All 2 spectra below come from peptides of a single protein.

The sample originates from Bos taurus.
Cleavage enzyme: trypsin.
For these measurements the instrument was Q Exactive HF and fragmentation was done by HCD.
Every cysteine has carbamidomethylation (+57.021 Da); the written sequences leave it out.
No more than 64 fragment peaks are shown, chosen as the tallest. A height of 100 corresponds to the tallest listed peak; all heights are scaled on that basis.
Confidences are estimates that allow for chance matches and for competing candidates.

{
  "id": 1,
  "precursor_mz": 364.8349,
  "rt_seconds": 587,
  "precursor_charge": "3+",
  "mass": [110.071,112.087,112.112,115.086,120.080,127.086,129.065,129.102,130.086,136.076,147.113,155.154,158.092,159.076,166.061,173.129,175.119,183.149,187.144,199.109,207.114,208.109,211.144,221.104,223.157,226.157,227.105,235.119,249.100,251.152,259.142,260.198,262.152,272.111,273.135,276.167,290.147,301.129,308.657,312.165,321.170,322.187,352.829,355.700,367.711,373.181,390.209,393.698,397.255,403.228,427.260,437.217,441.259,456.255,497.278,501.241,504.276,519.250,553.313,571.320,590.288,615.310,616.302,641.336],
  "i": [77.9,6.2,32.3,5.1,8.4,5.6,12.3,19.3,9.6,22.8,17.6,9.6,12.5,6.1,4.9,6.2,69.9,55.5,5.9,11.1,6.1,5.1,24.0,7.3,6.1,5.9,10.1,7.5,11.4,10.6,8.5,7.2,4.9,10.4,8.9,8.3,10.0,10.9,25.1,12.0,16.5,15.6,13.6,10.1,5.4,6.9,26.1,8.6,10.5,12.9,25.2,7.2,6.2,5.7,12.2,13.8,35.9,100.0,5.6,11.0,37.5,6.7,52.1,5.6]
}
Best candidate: QCYHTLDR [firm, 99%]
Fragment matches:
Imm-H: 110.07
y1: 175.12
y4: 504.28
Imm-Y: 136.08
y5^2+: 321.17
y3: 403.23
y1-NH3: 158.09
y5-H2O^2+: 312.17
y2: 290.15
y6-H2O^2+: 393.70
Imm-R-NH3: 112.09
y5: 641.34

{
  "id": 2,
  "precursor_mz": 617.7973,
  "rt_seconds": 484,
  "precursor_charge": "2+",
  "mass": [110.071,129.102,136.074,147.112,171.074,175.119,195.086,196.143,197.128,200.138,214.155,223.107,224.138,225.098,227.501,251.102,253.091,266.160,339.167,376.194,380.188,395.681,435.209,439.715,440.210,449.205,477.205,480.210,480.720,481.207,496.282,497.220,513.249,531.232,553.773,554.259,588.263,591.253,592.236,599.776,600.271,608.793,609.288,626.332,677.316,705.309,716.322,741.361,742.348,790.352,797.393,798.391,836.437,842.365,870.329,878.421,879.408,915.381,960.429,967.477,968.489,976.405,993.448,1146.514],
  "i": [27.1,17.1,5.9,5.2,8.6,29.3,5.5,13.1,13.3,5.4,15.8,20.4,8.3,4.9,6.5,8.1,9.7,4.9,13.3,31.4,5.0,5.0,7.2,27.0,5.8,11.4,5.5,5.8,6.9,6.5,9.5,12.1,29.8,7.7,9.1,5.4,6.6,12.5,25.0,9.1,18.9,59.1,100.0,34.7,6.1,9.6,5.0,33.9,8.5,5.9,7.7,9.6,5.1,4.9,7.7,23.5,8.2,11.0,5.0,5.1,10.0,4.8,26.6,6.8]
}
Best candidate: QLDHDLHGSGR [firm, 99%]
Fragment matches:
precursor-NH3^2+: 609.29
precursor-H2O^2+: 608.79
y6: 626.33
y7: 741.36
y4: 376.19
y5: 513.25
y1: 175.12
Imm-H: 110.07
y8^2+: 439.72
y9: 993.45
b5-NH3: 592.24
y8: 878.42
a2: 214.16
b3-H2O: 339.17
b5-H2O: 591.25
internal-DH: 253.09
y10^2+: 553.77
b2-H2O: 224.14
b4-NH3: 477.21
internal-HG: 195.09
internal-DH-CO: 225.10

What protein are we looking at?
Bcl-2/adenovirus E1B 19 kDa-interacting protein 2-like protein (BNIPL, Q17QP4).

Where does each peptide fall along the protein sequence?
QCYHTLDR (275-282), QLDHDLHGSGR (345-355).

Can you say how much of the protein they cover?
Sequence coverage is 5% (19 of 356 residues).